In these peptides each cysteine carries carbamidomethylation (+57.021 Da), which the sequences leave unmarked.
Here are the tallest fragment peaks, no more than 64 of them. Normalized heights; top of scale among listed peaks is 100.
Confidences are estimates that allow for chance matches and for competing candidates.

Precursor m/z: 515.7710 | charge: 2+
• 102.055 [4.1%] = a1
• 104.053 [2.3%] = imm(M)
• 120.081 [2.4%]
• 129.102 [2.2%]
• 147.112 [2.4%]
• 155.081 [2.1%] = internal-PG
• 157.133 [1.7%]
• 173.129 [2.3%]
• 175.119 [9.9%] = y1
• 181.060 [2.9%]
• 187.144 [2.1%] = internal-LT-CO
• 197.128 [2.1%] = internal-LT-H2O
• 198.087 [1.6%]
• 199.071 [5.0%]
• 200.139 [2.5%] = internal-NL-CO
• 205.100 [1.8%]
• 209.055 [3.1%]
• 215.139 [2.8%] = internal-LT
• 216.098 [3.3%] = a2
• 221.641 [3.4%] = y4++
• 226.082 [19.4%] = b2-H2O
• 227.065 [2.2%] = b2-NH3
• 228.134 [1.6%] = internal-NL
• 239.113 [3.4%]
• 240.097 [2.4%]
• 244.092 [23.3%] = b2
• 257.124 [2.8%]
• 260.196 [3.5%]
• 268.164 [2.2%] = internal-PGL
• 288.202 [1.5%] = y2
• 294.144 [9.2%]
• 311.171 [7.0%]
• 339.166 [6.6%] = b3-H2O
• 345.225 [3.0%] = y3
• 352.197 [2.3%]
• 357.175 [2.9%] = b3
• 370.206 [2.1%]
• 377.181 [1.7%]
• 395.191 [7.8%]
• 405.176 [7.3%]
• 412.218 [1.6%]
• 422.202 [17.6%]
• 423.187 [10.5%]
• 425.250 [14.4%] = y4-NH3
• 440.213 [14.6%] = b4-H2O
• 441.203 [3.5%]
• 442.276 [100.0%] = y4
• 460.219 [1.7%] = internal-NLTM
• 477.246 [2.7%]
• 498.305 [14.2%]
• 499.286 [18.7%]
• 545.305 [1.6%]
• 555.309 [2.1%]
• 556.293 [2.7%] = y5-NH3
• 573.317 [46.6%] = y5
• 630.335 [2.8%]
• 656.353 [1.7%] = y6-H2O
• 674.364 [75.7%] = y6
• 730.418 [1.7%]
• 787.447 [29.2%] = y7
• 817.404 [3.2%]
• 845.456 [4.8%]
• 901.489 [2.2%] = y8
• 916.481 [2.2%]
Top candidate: ENLTMPGLR (firm)
Molecular formula: C43H75N13O14S
Share of listed intensity explained: 70%
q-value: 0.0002
Residues the ladder does not order: none

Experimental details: Cell line proteomes, likely fractionated for deep coverage and in part stable isotope labelled; LC-MS/MS on Orbitrap Fusion Lumos; reprocessed with MaxQuant. The sample was digested using trypsin. For these measurements the instrument was Orbitrap Fusion Lumos.